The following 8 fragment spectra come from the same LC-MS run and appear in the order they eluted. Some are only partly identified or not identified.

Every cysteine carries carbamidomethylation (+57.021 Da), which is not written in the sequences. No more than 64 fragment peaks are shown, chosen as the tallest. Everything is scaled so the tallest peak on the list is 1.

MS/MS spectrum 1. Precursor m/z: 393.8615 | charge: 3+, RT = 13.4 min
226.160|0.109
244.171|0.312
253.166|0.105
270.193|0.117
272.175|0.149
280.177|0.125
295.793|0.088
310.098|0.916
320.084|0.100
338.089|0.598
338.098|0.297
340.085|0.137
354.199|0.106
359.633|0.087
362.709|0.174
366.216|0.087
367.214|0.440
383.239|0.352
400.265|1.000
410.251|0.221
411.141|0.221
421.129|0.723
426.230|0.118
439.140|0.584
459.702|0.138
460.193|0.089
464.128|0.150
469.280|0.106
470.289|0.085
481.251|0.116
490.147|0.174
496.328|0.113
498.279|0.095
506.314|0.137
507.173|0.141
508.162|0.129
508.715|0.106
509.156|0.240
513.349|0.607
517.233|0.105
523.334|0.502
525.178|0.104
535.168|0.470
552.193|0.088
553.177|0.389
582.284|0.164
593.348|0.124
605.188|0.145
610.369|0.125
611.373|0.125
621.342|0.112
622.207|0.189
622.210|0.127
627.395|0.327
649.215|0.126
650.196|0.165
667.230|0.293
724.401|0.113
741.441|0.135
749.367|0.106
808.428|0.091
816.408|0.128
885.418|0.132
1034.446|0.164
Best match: no peptide assigned
Precursor neutral mass: 1178.563 Da

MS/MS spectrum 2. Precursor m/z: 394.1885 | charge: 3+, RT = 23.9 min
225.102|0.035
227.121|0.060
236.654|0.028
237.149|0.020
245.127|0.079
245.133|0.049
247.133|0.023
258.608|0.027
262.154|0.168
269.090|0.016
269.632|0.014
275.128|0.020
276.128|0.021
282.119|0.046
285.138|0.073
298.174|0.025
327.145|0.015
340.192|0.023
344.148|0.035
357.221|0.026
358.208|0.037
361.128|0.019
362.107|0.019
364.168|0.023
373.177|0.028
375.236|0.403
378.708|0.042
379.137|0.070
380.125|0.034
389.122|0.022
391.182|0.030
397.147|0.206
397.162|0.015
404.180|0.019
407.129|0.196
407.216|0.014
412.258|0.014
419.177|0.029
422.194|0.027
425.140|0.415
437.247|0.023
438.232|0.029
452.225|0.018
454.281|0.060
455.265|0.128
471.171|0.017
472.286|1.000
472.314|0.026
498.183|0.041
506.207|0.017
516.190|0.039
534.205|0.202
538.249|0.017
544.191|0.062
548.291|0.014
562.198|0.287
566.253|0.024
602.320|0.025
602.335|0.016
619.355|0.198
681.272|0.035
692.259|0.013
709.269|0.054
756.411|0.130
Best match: (fo)-DGSHHFPISR (confidence 0.90)
PTMs: formylation on the N-terminus
Explained intensity: 79%
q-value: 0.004
Precursor neutral mass: 1179.544 Da
Fragment assignments:
262.154 → y2
375.236 → y3
472.286 → y4
619.355 → y5
756.411 → y6
378.708 → y6^2+
425.140 → b4
562.198 → b5
709.269 → b6
245.127 → y2-NH3
357.221 → y3-H2O
358.208 → y3-NH3
454.281 → y4-H2O
455.265 → y4-NH3
602.335 → y5-NH3
438.232 → y7-H2O^2+
407.129 → b4-H2O
544.191 → b5-H2O
397.147 → a4
534.205 → a5
681.272 → a6
282.119 → int. GSH
298.174 → int. PIS
419.177 → int. GSHH
422.194 → int. HHF

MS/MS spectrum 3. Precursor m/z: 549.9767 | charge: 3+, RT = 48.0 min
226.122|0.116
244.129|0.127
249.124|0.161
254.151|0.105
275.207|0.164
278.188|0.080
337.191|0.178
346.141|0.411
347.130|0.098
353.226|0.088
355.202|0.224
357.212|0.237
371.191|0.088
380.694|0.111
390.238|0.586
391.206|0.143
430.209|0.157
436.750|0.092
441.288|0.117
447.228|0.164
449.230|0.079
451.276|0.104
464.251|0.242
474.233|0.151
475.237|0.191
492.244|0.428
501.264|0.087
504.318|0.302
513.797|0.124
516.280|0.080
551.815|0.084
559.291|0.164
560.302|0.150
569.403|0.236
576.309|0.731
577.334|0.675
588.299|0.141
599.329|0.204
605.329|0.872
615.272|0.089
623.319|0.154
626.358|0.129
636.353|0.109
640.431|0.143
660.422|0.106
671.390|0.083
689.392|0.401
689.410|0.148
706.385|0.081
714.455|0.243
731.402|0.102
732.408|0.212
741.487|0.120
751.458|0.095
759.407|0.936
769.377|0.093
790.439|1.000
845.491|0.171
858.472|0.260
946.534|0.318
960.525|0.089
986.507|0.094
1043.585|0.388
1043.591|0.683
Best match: KD(me)SFIPGVTLWDKK (confidence 0.60) / K(me)DSFIPGVTLWDKK (confidence 0.20)
Same sequence; the site is what is uncertain.
Precursor neutral mass: 1646.908 Da
Fragment assignments for the leading candidate:
275.207 → y2
390.238 → y3
576.309 → y4
689.392 → y5
790.439 → y6
946.534 → y8
1043.591 → y9
492.244 → b4
605.329 → b5
759.407 → b7
858.472 → b8
559.291 → y4-NH3
671.390 → y5-H2O
436.750 → y7-NH3^2+
474.233 → b4-H2O
588.299 → b5-NH3
464.251 → a4
577.334 → a5
244.129 → int. DK
254.151 → int. PGV
430.209 → int. WDK

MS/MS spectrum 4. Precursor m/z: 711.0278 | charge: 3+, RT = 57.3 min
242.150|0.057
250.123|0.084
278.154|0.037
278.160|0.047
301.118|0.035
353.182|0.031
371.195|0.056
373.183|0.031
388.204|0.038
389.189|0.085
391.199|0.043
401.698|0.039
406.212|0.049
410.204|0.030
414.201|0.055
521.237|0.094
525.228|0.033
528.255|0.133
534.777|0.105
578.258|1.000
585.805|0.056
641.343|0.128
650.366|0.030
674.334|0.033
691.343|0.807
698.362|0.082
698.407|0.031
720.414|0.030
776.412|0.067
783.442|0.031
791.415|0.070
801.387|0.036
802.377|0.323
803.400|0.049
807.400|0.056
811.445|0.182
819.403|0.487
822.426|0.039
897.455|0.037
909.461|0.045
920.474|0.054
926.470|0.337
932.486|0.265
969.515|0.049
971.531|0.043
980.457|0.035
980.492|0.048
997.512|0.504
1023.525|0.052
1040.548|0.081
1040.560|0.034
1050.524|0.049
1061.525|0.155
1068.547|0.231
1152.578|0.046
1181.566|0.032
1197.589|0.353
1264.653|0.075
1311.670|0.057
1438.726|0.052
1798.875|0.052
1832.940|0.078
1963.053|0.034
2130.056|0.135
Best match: NYLHIGIDAAELEIGDQMK via the M+1 peak (confidence 0.99)
PTMs: none
Explained intensity: 67%
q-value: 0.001
Precursor neutral mass: 2130.062 Da (M+1 peak)
Fragment assignments:
278.154 → y2
406.212 → y3
521.237 → y4
578.258 → y5
691.343 → y6
391.199 → b3
528.255 → b4
641.343 → b5
698.362 → b6
811.445 → b7
926.470 → b8
997.512 → b9
1068.547 → b10
534.777 → b10^2+
1197.589 → b11
388.204 → y3-H2O
389.189 → y3-NH3
802.377 → y7-H2O
373.183 → b3-H2O
980.492 → b9-NH3
1050.524 → b10-H2O
969.515 → a9
1040.548 → a10
2130.056 → parent
371.195 → int. IDAA
414.201 → int. IGDQ

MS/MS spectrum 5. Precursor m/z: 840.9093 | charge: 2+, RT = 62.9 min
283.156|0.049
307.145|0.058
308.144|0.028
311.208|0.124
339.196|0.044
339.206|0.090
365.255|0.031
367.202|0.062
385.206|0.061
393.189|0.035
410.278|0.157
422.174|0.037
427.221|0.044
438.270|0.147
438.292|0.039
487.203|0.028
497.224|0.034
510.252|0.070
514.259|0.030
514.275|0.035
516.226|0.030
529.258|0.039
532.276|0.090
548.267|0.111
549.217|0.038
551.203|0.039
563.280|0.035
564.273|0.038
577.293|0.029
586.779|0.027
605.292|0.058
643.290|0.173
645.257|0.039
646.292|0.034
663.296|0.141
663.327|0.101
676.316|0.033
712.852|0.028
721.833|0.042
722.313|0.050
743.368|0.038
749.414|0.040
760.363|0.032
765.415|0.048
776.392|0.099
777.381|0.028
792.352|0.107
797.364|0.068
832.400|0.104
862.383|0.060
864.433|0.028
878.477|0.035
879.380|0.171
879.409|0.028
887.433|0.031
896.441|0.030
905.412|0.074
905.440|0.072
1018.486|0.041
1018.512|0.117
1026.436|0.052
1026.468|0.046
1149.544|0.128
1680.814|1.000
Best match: (fo)-IDKFMLELDGTENK (confidence 0.80)
Precursor neutral mass: 1679.804 Da
Fragment assignments:
548.267 → y5
663.296 → y6
905.412 → y8
1149.544 → y10
712.852 → y12^2+
385.206 → b3
532.276 → b4
663.327 → b5
776.392 → b6
905.440 → b7
1018.512 → b8
367.202 → b3-H2O
514.259 → b4-H2O
646.292 → b5-NH3
887.433 → b7-H2O
586.779 → b10-H2O^2+
832.400 → parent-NH3^2+
1680.814 → parent

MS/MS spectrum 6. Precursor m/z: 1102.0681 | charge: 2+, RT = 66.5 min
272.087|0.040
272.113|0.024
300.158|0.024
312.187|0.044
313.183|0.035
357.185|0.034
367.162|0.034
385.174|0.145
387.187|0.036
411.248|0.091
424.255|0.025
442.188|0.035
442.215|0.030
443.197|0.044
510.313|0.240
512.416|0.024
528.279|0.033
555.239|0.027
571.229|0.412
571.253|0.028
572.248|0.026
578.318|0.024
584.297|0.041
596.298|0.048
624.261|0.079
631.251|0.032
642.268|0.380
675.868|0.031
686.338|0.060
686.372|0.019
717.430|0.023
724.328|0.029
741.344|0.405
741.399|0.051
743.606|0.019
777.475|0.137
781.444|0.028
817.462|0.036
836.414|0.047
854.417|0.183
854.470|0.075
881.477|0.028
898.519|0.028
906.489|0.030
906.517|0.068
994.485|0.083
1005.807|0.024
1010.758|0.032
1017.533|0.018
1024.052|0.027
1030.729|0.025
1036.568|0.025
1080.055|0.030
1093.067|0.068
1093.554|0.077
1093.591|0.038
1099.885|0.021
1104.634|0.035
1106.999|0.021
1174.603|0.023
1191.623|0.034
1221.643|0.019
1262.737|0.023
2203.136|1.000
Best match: (fo)-EGGLGEAVLSAVGEEPGIVVHR (confidence 0.90)
PTMs: formylation on the N-terminus
Explained intensity: 73%
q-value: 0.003
Precursor neutral mass: 2202.122 Da
Fragment assignments:
411.248 → y3
510.313 → y4
777.475 → y7
906.517 → y8
781.444 → y15^2+
881.477 → y17^2+
272.087 → b3
385.174 → b4
442.188 → b5
571.229 → b6
642.268 → b7
741.344 → b8
854.417 → b9
1017.533 → y9-H2O
1174.603 → y11-NH3
367.162 → b4-H2O
624.261 → b7-H2O
836.414 → b9-H2O
994.485 → b11-H2O
1093.067 → parent-H2O^2+
1093.554 → parent-NH3^2+
2203.136 → parent

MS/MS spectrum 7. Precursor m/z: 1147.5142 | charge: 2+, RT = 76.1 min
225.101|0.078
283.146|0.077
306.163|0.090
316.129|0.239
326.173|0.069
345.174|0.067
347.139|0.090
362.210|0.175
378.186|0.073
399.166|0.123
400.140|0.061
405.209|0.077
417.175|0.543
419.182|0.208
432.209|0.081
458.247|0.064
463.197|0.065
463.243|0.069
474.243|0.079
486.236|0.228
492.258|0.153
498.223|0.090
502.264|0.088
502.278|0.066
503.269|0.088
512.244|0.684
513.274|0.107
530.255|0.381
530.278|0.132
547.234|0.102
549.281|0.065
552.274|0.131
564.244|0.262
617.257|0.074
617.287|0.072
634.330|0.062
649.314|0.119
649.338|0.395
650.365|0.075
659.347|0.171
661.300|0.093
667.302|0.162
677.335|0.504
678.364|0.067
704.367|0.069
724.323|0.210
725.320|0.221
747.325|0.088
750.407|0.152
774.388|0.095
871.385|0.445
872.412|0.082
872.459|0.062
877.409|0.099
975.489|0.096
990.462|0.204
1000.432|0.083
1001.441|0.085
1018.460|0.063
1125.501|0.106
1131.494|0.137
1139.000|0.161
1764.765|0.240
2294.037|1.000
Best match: none found
Precursor neutral mass: 2293.014 Da

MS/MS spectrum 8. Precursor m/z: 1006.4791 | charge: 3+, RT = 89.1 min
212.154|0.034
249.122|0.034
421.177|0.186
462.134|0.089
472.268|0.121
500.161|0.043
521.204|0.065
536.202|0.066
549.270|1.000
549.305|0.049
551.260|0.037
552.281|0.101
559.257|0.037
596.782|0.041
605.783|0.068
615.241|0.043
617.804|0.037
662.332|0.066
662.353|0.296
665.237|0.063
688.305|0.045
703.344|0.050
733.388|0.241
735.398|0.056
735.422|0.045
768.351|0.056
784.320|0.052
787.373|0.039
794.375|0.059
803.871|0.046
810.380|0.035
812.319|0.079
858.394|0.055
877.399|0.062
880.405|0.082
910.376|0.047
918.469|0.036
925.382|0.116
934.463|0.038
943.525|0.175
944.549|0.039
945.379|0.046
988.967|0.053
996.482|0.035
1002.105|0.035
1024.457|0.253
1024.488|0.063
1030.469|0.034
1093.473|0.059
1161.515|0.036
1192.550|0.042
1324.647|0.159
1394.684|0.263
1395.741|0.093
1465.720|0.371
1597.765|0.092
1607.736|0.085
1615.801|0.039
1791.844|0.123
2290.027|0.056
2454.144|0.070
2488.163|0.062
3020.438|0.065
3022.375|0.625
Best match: FESGDEFLVSVLAAMGEECPIAIKPMSS via the M+3 peak (confidence 0.90)
PTMs: only the fixed ones
Explained intensity: 53%
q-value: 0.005
Precursor neutral mass: 3016.415 Da (M+3 peak)
Fragment assignments:
549.270 → y5
662.353 → y6
733.388 → y7
943.525 → y9
472.268 → y9^2+
552.281 → y10^2+
421.177 → b4
536.202 → b5
665.237 → b6
812.319 → b7
925.382 → b8
1024.457 → b9
1394.684 → b13
1465.720 → b14
1093.473 → b10-H2O
1192.550 → b11-H2O
249.122 → a2
784.320 → a7

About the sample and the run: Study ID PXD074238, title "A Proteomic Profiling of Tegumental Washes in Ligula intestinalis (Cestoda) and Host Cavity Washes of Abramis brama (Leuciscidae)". Recorded for this sample: extract: PBS wash with protease inhibitors. The protease used was trypsin. The data come from timsTOF Pro.